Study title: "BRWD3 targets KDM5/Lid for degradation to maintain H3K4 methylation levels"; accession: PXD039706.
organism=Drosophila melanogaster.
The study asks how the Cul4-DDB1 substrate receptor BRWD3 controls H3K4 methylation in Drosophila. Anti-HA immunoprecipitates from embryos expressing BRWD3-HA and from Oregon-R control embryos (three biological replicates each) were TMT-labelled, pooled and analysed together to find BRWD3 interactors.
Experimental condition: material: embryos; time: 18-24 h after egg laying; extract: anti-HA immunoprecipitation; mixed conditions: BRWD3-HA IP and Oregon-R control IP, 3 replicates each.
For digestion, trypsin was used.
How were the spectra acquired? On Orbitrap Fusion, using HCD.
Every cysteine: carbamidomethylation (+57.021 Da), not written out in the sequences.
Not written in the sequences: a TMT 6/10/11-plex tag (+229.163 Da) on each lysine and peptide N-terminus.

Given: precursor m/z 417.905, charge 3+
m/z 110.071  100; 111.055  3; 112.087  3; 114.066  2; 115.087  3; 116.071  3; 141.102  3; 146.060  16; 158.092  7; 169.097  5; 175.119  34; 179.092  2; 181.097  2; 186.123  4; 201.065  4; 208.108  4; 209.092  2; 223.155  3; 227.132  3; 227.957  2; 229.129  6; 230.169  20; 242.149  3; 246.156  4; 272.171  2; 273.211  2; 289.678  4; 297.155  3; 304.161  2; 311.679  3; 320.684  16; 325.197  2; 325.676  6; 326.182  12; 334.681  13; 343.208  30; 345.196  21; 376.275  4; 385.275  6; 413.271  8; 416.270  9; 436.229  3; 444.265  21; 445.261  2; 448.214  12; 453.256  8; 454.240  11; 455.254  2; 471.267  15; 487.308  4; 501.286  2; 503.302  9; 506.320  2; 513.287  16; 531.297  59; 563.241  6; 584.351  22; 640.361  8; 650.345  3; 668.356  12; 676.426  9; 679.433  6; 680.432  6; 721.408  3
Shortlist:
#1 DVSHLQPAR [near certain]
Mods: only the fixed ones
Formula: C51[13C]4H91N16[15N]O16
Monoisotopic mass: 1250.6934 Da
Intensity explained: 75%
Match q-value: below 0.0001
Observed mass: 1250.693 Da
Order not fixed by the main ion series: none
Assignments:
mz,ion
110.07,imm(H)
112.09,imm(R-17)
141.10,internal PA-28
158.09,y1-17
169.10,internal PA
175.12,y1
229.13,y2-17
230.17,whole tag
242.15,internal LQ
246.16,y2
297.16,internal QPA
325.20,y3-18
325.68,b4-18^2
326.18,y3-17
334.68,b4^2
343.21,y3
345.20,b1
416.27,a2
444.27,b2
453.26,y4-18
454.24,y4-17
455.25,b6^2
471.27,y4
503.30,a3
513.29,b3-18
531.30,b3
584.35,y5
640.36,a4
650.35,b4-18
668.36,b4
721.41,y6